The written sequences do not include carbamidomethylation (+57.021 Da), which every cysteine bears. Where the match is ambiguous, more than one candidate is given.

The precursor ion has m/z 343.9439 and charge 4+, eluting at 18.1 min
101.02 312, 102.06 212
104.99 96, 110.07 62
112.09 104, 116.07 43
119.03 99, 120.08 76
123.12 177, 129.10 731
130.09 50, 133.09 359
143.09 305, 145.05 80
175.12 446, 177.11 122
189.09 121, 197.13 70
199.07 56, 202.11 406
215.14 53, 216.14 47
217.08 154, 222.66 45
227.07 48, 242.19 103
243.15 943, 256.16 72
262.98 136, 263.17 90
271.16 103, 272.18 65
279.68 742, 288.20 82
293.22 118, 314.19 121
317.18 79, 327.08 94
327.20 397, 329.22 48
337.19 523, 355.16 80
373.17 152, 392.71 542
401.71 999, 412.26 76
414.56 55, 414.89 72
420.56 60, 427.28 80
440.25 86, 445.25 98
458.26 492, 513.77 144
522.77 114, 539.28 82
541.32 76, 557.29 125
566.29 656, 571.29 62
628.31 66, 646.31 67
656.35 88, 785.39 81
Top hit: LKSELEDNIRR
Estimated confidence: high
Other possibilities: none found
Share of listed intensity explained: 52%
From protein: Apolipoprotein L1 (APOL1, O14791)
Location: 147-157
Observed mass: 1371.746 Da
Order taken from the database: E4-L5, I9-R10
Identified fragments: {"401.71": "y6²⁺", "279.68": "y4²⁺", "566.29": "y9²⁺", "392.71": "y6-H2O²⁺", "337.19": "y5²⁺", "458.26": "parent³⁺", "175.12": "y1", "102.06": "imm(E)", "217.08": "internal SE", "513.77": "y8-H2O²⁺", "557.29": "y9-H2O²⁺", "189.09": "internal SE-CO", "314.19": "y2-NH3", "522.77": "y8²⁺", "112.09": "imm(R-NH3)", "271.16": "y4-NH3²⁺", "242.19": "b2", "656.35": "y5-NH3", "440.25": "b4-H2O", "785.39": "y6-NH3", "427.28": "y3-NH3", "541.32": "y4-NH3", "420.56": "y10³⁺", "199.07": "internal SE-H2O", "329.22": "b3", "216.14": "internal KS", "222.66": "y3²⁺"}

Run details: The sample was taken from Homo sapiens. Sample conditions: material: high density lipoprotein (HDL) particles; clinical group: chronic heart failure, NYHA class IIIb; fraction: SCX salt step 100 mM; method: 2D SCX/RP LC-MS/MS, Q Exactive. The proteins underwent trypsin digestion. Fragmentation was done with HCD.